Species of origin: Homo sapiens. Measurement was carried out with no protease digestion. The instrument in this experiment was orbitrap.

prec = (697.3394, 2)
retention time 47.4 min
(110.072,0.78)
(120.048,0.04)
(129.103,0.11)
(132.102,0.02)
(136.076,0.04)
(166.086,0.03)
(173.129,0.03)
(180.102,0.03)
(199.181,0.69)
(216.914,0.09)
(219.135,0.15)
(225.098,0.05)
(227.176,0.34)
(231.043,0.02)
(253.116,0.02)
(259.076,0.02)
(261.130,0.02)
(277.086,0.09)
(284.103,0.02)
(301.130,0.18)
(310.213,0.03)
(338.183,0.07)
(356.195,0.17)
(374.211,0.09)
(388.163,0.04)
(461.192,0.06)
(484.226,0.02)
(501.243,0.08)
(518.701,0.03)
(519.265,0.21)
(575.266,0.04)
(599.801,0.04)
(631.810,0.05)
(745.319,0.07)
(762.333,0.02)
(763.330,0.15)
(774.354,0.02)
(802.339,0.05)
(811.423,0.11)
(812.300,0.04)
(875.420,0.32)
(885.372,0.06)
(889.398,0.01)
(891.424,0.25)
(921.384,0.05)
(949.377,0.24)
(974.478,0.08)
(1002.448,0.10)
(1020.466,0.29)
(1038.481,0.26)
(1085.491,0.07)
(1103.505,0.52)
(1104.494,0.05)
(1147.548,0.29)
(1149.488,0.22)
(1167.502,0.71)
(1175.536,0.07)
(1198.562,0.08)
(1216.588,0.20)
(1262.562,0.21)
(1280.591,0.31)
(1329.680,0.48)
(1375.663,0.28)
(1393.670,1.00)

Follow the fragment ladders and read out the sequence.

Precursor record: m/z 697.3394 | charge 2+ | neutral mass 1392.664 Da.

y ladder as read from the C-terminus, with water plus a proton (19.018) as the base:
y1 132.102: +113.084 = L/I
y2 219.135: +87.033 = S
y3 356.195: +137.060 = H
y ion 763.330: +407.135 = a stretch that the mass alone does not identify
y ion 891.424: +128.094 = K
y ion 1020.466: +129.042 = E
y ion 1167.502: +147.036 = M(+15.99)
y ion 1280.591: +113.089 = L/I
The gap from the last y ion to the whole peptide (MH+) is 113.08, which corresponds to L/I

Beginning at a proton (1.007), read the b ions from the N-terminus:
b2 227.176: +226.169 = a mass that would fit L/I + L/I
b3 374.211: +147.035 = M(+15.99)
b ion 875.420: +501.209 = a stretch that the mass alone does not identify
b ion 1038.481: +163.061 = Y
b ion 1175.536: +137.055 = H
Step from the final b ion to the whole peptide (MH+ - H2O): 200.12 = possibly L/I + S, or T + V

Joining the ladders at b 875.420 and y 763.330: 244.07 = possibly D + E, or M(+15.99) + P

From these steps alone: LLM(+15.99)EK{244.07}YHSL. I and L are not distinguished.

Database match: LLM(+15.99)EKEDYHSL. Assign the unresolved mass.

244.07: ED, 244.070 by calculation
Its calculated mass is 1392.660 Da, and the precursor gives 1392.664.

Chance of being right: 99%
Fragment annotation: 110.072 is immonium H, 132.102 is y(1), 136.076 is immonium Y, 199.181 is a(2), 219.135 is y(2), 225.098 is HS internal, 227.176 is b(2), 259.076 is M(+15.99)E-18 internal, 261.130 is LM(+15.99) internal, 277.086 is M(+15.99)E internal, 301.130 is YH internal, 310.213 is b(3)-64, 338.183 is y(3)-18, 356.195 is y(3), 374.211 is b(3), 388.163 is YHS internal, 501.243 is y(4)-18, 745.319 is y(6)-18, 763.330 is y(6), 811.423 is b(7)-64, 875.420 is b(7), 891.424 is y(7), 1002.448 is y(8)-18, 1020.466 is y(8), 1038.481 is b(8), 1103.505 is y(9)-64, 1147.548 is a(9), 1149.488 is y(9)-18, 1167.502 is y(9), 1175.536 is b(9), 1216.588 is y(10)-64, 1280.591 is y(10), 1393.670 is precursor